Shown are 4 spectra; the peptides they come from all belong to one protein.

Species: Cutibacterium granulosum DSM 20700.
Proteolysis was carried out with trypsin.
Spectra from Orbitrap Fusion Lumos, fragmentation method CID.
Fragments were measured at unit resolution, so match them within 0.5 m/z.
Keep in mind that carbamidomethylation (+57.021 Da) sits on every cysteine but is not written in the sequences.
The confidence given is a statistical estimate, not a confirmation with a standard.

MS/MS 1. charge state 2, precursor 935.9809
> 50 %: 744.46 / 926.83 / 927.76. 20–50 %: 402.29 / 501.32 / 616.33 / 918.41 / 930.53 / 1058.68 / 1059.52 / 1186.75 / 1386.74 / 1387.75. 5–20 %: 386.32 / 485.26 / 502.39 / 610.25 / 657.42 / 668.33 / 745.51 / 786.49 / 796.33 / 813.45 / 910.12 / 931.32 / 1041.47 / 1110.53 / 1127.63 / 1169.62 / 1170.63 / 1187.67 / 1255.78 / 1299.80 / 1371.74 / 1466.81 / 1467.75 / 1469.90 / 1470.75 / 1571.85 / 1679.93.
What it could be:
#1 WLGQSLQQWQDVNLR | 99%
Assigned peaks:
402.29,y3+
485.26,b4+
501.32,y4+
502.39,y4+ isotope
616.33,y5+
657.42,a6+
668.33,b6-NH3+
744.46,y6+
745.51,y6+ isotope
786.49,y13++
796.33,b7-NH3+
813.45,b7+
926.83,p-H2O++
930.53,y7+
1041.47,y8-NH3+
1058.68,y8+
1059.52,y8+ isotope
1110.53,b9-NH3+
1127.63,b9+
1169.62,y9-NH3+
1170.63,y9-NH3+ isotope
1186.75,y9+
1187.67,y9+ isotope
1255.78,b10+
1299.80,y10+
1386.74,y11+
1387.75,y11+ isotope
1469.90,b12+
1470.75,b12+ isotope
1571.85,y13+
1679.93,b14-NH3+

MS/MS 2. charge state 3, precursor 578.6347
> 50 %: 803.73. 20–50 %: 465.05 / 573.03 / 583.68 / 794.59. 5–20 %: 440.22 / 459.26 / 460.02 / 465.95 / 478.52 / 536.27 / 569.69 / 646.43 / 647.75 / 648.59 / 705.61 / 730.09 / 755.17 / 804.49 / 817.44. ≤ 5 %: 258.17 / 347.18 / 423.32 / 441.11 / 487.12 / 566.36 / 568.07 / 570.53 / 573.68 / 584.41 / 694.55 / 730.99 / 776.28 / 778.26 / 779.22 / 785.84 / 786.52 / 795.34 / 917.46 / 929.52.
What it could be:
#1 KPVDYVDRDWLAEK | 99%
Assigned peaks:
258.17,y2-H2O+
347.18,y3+
423.32,b4-NH3+
440.22,b4+
441.11,b4+ isotope
459.26,y7++
566.36,y9++
573.03,p-H2O+++
646.43,y5+
647.75,y10++
694.55,b11++
705.61,y11++
730.09,b12++
755.17,y12++
794.59,b13++ or y13-H2O++
803.73,y13++
817.44,b7+
917.46,y7+

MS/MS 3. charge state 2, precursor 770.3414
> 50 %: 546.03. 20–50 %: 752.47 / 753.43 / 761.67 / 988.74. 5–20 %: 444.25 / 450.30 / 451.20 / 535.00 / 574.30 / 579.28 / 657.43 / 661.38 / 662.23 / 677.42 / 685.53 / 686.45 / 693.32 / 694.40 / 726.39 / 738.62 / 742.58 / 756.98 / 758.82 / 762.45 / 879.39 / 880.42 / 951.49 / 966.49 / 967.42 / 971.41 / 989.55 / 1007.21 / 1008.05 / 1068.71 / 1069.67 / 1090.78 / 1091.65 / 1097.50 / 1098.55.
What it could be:
#1 GLSGQMSWNEGAM(ox)R | 99%
Assigned peaks:
450.30,y4+
574.30,b6+
579.28,y5+
661.38,b7+
685.53,y12++
693.32,y6+
694.40,y6+ isotope
761.67,p-H2O++
879.39,y7+
880.42,y7+ isotope
966.49,y8+
967.42,y8+ isotope
1097.50,y9+

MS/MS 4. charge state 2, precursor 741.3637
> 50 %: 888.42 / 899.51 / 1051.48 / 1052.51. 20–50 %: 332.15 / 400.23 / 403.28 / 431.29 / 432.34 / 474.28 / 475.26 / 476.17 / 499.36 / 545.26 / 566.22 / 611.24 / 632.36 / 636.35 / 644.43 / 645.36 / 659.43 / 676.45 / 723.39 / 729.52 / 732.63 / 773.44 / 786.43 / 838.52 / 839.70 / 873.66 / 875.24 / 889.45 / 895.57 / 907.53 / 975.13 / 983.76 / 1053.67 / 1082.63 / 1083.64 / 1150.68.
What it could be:
#1 AFLVYDEPWWR | 99%
Assigned peaks:
332.15,b3+
403.28,a4+
431.29,b4+
632.36,y9++
644.43,y4+
645.36,y4+ isotope
732.63,p-H2O++
773.44,y5+
838.52,b7+
888.42,y6+
889.45,y6+ isotope
907.53,a8+
1051.48,y7+
1150.68,y8+

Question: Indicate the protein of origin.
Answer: Amine oxidase (H641_05123, U1FBD3).

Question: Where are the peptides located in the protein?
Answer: WLGQSLQQWQDVNLR (141-155), AFLVYDEPWWR (295-305), GLSGQMSWNEGAMR (308-321), KPVDYVDRDWLAEK (373-386).

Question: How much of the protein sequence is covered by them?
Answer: covered=54; length=453 residues; coverage=12%